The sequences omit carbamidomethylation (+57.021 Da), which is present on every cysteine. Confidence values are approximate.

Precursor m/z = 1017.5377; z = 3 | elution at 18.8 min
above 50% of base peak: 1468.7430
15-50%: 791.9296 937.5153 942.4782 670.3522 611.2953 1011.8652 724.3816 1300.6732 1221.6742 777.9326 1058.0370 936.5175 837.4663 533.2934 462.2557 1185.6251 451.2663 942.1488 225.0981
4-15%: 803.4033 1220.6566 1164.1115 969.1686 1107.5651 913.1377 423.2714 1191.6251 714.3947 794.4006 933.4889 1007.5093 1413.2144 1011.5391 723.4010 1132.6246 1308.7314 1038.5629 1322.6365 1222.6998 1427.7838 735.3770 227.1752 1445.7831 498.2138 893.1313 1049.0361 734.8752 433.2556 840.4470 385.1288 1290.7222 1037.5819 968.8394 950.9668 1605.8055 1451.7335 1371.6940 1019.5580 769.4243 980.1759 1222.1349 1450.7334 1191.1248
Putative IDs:
* LLSHCLLVTLASHHPADFTPAVHASLDK, probability 99%
Formula: C137H216N38O39S | Precursor mass error: +3.4 ppm | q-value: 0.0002 | Order not fixed by the main ion series: A11-S12, A16-D17, P20-A21, S25-K28
Interpreted peaks: int(SH) at 225.0981 | b2 at 227.1752 | int(SHC) at 385.1288 | a4 at 423.2714 | b4-H2O at 433.2556 | b4 at 451.2663 | y4 at 462.2557 | int(LSHC) at 498.2138 | y5 at 533.2934 | b5 at 611.2953 | y6 at 670.3522 | b13-H2O++ at 714.3947 | b13++ at 723.4010 | b6 at 724.3816 | y14++ at 734.8752 | y14++ 13C at 735.3770 | y7 at 769.4243 | b14++ at 791.9296 | y15-H2O++ at 794.4006 | y15++ at 803.4033 | b7 at 837.4663 | y25+++ at 913.1377 | b17++ at 933.4889 | y9 at 937.5153 | y26+++ at 942.1488 | y26+++ 13C at 942.4782 | y18++ at 950.9668 | y19++ at 1007.5093 | precursor-H2O+++ at 1011.5391 | precursor-NH3+++ at 1011.8652 | b9 at 1037.5819 | y10 at 1038.5629 | y20-H2O++ at 1049.0361 | y20++ at 1058.0370 | y21++ at 1107.5651 | y22++ at 1164.1115 | y11 at 1185.6251 | b22++ at 1191.1248 | b22++ 13C at 1191.6251 | y23++ at 1220.6566 | b12-H2O at 1290.7222 | b12 at 1308.7314 | y13 at 1371.6940 | b13-H2O at 1427.7838 | b13 at 1445.7831 | y14-H2O at 1450.7334 | y14-H2O 13C at 1451.7335 | y14 at 1468.7430 | y15 at 1605.8055

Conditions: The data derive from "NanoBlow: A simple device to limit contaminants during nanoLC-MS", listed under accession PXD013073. The specimen is from Mus musculus. Recorded for this sample: material: brain tryptic digest; dose: 500 ng peptide injected. Proteins were digested with trypsin. Tandem mass spectra were obtained on Q Exactive by means of HCD fragmentation.